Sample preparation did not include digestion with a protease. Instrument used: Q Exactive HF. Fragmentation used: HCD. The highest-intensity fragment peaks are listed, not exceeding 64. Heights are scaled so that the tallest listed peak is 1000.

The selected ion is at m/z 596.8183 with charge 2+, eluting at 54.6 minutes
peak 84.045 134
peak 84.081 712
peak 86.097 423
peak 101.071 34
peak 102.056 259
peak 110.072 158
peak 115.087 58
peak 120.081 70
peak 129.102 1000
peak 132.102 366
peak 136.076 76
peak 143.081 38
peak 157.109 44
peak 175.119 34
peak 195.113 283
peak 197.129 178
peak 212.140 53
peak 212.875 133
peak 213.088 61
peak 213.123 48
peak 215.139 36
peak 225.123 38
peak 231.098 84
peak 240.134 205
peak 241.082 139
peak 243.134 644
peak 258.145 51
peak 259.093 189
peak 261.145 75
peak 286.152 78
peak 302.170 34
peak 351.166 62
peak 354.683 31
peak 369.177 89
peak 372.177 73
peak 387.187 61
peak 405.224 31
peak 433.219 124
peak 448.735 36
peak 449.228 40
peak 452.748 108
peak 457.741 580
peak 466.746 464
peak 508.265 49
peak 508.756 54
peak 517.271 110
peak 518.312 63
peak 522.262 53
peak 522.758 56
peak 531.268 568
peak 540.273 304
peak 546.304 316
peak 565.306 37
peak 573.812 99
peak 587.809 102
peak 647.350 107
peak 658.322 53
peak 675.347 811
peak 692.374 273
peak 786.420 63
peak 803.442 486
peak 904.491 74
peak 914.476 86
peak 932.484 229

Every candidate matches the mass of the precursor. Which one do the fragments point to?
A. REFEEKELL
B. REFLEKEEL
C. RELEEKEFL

It's B: REFLEKEEL. Matching b and y ions: 4 for A, 10 for B and 5 for C.

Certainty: confident, 99%
Fragment matches:
ion	m/z
imm E-18	84.045
imm K-17	84.081
imm L/I	86.097
imm E	102.056
imm F	120.081
y1	132.102
int(EE-28)	231.098
int(EK-18)	240.134
int(EE-18)	241.082
y2-18	243.134
int(EK)	258.145
int(EE)	259.093
y2	261.145
b2	286.152
int(EKE-18)	369.177
y3-18	372.177
int(EKE)	387.187
a3	405.224
b3	433.219
b7-18(2+)	457.741
b7(2+)	466.746
a4	518.312
b8-18(2+)	522.262
b8-17(2+)	522.758
b8(2+)	531.268
b4	546.304
p-18(2+)	587.809
a5	647.350
b5-17	658.322
b5	675.347
b6-17	786.420
b6	803.442
a7	904.491
b7-18	914.476
b7	932.484